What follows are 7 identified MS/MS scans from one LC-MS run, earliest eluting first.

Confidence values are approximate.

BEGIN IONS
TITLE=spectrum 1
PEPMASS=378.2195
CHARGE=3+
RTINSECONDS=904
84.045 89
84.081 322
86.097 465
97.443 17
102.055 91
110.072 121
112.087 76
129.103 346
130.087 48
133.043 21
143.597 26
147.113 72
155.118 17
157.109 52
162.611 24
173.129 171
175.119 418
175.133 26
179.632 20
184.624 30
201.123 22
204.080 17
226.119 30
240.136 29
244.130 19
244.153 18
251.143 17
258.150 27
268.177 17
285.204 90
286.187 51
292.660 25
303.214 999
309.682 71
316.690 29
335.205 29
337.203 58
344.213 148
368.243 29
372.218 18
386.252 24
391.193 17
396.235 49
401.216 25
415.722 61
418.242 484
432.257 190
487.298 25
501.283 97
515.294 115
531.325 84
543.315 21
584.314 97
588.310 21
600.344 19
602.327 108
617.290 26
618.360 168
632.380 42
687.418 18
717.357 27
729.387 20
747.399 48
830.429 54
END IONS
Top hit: RSAISVTDKR (90%)
PTMs: none
Mass error: +0.6 ppm
Peak annotations: immonium K-NH3 = 84.081; immonium L/I = 86.097; immonium R-NH3 = 112.087; y2-NH3^2 = 143.597; y1-H2O = 157.109; internal IS-CO = 173.129; y1 = 175.119; internal IS = 201.123; internal DK = 244.130; y4-H2O^2 = 251.143; b5^2 = 258.150; y2-H2O = 285.204; y2-NH3 = 286.187; y2 = 303.214; y5^2 = 309.682; p-H2O^3 = 372.218; y3-NH3 = 401.216; b8^2 = 415.722; y3 = 418.242; a5 = 487.298; y4-H2O = 501.283; b5 = 515.294; y5-H2O = 600.344; y5 = 618.360

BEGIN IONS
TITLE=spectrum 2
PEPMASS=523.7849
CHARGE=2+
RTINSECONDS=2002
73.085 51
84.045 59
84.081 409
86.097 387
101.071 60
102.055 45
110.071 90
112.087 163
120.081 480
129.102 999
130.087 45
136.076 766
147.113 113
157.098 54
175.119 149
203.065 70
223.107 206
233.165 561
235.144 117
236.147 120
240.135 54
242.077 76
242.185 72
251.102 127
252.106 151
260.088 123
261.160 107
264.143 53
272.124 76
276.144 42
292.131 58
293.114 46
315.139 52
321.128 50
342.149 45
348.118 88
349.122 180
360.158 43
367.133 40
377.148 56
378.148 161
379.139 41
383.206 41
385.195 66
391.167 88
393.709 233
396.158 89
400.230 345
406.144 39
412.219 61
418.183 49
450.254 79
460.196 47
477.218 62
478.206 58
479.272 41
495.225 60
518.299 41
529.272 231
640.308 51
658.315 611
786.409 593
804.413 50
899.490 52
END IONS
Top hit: FLKEEPQR (99%)
PTMs: none
Mass error: -0.4 ppm
Peak annotations: immonium E-H2O = 84.045; immonium K-NH3 = 84.081; immonium L/I = 86.097; immonium Q = 101.071; immonium E = 102.055; immonium R-NH3 = 112.087; immonium F = 120.081; y1 = 175.119; a2 = 233.165; internal LK = 242.185; b2 = 261.160; y3-NH3 = 383.206; y6-NH3^2 = 385.195; y6^2 = 393.709; y3 = 400.230; y7^2 = 450.254; b4 = 518.299; y4 = 529.272; y5-H2O = 640.308; y5 = 658.315; y6 = 786.409; y7 = 899.490

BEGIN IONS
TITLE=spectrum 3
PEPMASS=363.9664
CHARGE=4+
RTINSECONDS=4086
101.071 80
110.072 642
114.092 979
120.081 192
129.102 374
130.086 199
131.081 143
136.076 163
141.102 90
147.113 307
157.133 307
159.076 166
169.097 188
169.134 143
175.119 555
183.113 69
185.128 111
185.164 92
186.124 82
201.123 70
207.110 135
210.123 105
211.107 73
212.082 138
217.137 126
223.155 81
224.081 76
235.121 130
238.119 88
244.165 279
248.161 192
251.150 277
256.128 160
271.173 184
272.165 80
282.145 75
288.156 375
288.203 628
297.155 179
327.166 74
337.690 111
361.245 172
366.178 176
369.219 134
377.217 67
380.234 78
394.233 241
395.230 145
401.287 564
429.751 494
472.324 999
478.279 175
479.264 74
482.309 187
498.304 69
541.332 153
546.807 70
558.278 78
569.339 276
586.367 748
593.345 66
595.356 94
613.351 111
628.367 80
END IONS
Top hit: RRFDVLAPHLTK (99%)
PTMs: none
Mass error: +0.3 ppm
Peak annotations: immonium H = 110.072; immonium F = 120.081; y1-H2O = 129.102; y1-NH3 = 130.086; y1 = 147.113; y2 = 248.161; b4^2 = 288.156; b5^2 = 337.690; y3 = 361.245; b6^2 = 394.233; b7^2 = 429.751; b8^2 = 478.279; y4 = 498.304; b9^2 = 546.807; b4-NH3 = 558.278; y5 = 595.356

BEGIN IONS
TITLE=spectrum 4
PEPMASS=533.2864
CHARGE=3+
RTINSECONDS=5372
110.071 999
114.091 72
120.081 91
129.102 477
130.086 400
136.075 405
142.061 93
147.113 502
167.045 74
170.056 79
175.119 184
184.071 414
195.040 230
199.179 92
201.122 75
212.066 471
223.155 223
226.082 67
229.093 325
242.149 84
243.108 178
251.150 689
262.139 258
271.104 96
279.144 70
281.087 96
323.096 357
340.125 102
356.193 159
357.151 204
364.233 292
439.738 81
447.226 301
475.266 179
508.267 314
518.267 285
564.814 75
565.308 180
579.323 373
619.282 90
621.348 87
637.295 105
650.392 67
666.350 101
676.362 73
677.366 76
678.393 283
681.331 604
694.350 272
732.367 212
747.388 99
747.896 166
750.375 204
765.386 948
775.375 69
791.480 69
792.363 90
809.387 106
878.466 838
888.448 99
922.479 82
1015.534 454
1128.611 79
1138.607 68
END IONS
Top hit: NNQLLHLAFREDK (99%)
PTMs: none
Mass error: +0.1 ppm
Peak annotations: immonium H = 110.071; immonium F = 120.081; y1-H2O = 129.102; y1-NH3 = 130.086; y1 = 147.113; b2-NH3 = 212.066; internal LH-CO = 223.155; b2 = 229.093; internal QL = 242.149; internal NQ = 243.108; internal LH = 251.150; y2 = 262.139; b3-NH3 = 340.125; internal NQL = 356.193; b3 = 357.151; internal LLH = 364.233; y7^2 = 439.738; y8^2 = 508.267; y9^2 = 564.814; b5-H2O = 565.308; y10^2 = 621.348; y5 = 694.350; y6 = 765.386; y7 = 878.466; y8 = 1015.534; y9 = 1128.611

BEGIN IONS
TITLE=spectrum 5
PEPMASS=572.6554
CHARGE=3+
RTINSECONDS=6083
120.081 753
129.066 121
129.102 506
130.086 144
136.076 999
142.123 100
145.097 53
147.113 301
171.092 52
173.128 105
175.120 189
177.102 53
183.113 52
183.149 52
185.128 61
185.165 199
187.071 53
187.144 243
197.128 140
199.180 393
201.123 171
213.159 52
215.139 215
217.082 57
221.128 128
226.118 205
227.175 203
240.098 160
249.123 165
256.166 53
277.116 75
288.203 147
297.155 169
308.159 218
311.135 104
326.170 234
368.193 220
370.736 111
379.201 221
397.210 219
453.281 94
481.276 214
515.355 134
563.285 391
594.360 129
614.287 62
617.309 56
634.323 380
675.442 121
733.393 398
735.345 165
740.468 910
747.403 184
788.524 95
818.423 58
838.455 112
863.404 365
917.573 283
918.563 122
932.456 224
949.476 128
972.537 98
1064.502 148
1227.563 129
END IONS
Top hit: KPMTNYQIPQAALLK (90%)
PTMs: none
Mass error: +0.2 ppm
Peak annotations: y1-H2O = 129.102; y1-NH3 = 130.086; immonium Y = 136.076; y1 = 147.113; y3^2 = 187.144; internal AAL = 256.166; internal PQA = 297.155; internal PQAA = 368.193; y7^2 = 370.736; internal PQAAL = 481.276; y5 = 515.355; internal PQAALL = 594.360; b6 = 735.345; y7 = 740.468; b7 = 863.404

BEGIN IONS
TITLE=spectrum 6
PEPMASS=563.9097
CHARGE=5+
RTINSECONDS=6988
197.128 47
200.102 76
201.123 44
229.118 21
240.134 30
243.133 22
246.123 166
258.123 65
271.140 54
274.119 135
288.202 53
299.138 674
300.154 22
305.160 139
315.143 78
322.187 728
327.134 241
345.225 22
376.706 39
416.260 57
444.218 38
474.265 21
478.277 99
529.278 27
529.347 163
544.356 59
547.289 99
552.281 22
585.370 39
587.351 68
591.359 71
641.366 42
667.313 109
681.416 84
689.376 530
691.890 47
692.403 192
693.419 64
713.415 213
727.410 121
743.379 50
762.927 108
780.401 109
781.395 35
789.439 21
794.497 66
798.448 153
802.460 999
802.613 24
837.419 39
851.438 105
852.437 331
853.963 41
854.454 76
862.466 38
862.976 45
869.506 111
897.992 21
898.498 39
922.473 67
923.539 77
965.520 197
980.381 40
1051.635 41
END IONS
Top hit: GISLSHQNLAAQAAATTEKELHQLKR (90%)
PTMs: none
Mass error: +0.7 ppm
Peak annotations: b3-H2O = 240.134; y4 = 544.356; y10^2 = 641.366; y5 = 681.416; y11^2 = 691.890; y12^2 = 727.410; y13^2 = 762.927; y14-H2O^2 = 789.439; y6 = 794.497; y14^2 = 798.448; b8 = 837.419; y15-NH3^2 = 853.963; y15^2 = 862.466; y15^2 M+1 = 862.976; y16^2 = 897.992; y16^2 M+1 = 898.498; y7 = 923.539; y8 = 1051.635

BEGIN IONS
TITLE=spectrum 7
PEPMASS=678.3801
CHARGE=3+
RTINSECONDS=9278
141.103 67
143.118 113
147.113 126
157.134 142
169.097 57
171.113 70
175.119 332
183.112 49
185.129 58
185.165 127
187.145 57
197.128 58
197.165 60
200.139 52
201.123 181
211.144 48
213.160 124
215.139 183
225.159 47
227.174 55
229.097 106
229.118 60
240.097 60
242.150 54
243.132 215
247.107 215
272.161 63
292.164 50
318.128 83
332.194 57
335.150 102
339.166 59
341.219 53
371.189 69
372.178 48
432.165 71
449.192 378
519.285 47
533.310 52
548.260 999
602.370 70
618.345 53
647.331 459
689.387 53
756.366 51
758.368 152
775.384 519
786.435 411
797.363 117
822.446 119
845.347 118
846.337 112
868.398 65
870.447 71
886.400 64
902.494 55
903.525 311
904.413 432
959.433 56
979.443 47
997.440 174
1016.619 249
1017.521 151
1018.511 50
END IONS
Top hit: YKQIVLTGILEQVVNC(+57.02)R (99%)
PTMs: carbamidomethylation on C16
Mass error: +2.2 ppm
Peak annotations: internal GI-CO = 143.118; internal GI = 171.113; y1 = 175.119; internal IV-CO = 185.165; internal LT-CO = 187.145; internal LT-H2O = 197.128; internal IV = 213.160; internal LT = 215.139; internal IL = 227.174; internal QI = 242.150; internal LE = 243.132; internal LTG = 272.161; b2 = 292.164; y2-NH3 = 318.128; y2 = 335.150; internal QIV = 341.219; internal LEQ = 371.189; y3-NH3 = 432.165; y3 = 449.192; b4 = 533.310; y4 = 548.260; y5 = 647.331; y6-NH3 = 758.368; y6 = 775.384; b8 = 903.525; y7 = 904.413; b9 = 1016.619; y8 = 1017.521

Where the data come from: Organism: Mus musculus. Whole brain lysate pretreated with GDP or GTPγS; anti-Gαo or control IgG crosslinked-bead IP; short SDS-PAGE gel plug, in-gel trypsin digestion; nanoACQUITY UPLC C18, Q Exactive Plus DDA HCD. The sample: material: whole brain lysate immunoprecipitate; treatment: control IgG IP; extract: gel plug in-gel tryptic digest. Digestion enzyme: trypsin. Instrument = Q Exactive Plus; fragmentation = HCD.